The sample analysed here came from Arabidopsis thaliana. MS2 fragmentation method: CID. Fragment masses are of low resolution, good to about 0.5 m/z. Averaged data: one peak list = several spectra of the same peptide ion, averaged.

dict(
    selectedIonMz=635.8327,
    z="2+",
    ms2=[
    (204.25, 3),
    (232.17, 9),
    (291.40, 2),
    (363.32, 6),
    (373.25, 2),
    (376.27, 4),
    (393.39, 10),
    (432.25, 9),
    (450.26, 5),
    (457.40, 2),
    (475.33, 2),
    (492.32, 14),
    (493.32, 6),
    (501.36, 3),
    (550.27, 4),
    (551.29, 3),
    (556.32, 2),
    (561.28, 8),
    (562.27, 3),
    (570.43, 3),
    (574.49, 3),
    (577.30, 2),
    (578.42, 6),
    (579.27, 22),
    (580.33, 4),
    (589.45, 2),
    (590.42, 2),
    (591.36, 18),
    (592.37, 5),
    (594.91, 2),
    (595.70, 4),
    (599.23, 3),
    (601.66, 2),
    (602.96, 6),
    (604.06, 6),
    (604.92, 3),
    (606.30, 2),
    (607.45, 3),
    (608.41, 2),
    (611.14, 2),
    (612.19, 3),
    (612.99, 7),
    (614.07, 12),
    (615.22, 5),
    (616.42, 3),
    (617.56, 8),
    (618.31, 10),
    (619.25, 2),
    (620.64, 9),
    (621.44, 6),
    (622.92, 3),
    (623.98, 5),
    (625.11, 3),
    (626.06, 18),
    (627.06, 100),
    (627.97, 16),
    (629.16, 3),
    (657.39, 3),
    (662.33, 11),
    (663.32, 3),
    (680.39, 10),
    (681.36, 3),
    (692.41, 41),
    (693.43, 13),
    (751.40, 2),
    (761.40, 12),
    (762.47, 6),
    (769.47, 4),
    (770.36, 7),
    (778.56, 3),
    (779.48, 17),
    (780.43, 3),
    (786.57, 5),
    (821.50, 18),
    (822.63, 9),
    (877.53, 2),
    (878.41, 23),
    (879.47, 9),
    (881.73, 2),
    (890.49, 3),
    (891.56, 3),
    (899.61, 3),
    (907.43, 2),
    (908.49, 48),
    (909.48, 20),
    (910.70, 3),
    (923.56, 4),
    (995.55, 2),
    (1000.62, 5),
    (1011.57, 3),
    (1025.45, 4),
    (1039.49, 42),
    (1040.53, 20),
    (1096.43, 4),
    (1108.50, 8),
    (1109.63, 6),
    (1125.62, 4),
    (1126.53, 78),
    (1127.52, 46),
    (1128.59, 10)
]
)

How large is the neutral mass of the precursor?
1269.651 Da = 2 × (m/z − 1.00728).

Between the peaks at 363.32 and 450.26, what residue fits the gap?
The interval measures 86.94 and matches serine (S), residue mass 87.03.

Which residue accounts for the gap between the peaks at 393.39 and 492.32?
The gap is 98.93, which matches valine (V), residue mass 99.07.

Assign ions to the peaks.
a1: 204.25
b1: 232.17
b2: 363.32
y3: 393.39
b3-H2O: 432.25
b3: 450.26
y4: 492.32
y4 13C: 493.32
b4-H2O: 561.28
b4: 579.27
b4 13C: 580.33
y5: 591.36
y5 13C: 592.37
parent-H2O 2+: 627.06
b5-H2O: 662.33
b5-H2O 13C: 663.32
b5: 680.39
b5 13C: 681.36
y6: 692.41
y6 13C: 693.43
a6: 751.40
b6-H2O: 761.40
b6-H2O 13C: 762.47
b6: 779.48
b6 13C: 780.43
y7: 821.50
y7 13C: 822.63
b7: 878.41
b7 13C: 879.47
y8-H2O: 890.49
y8: 908.49
y8 13C: 909.48
b8: 1025.45
y9: 1039.49
y9 13C: 1040.53

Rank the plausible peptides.
(itraq4)-SMSETVVFAR (high, 99%)

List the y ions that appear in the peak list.
y3, y4, y5, y6, y7, y8 and y9.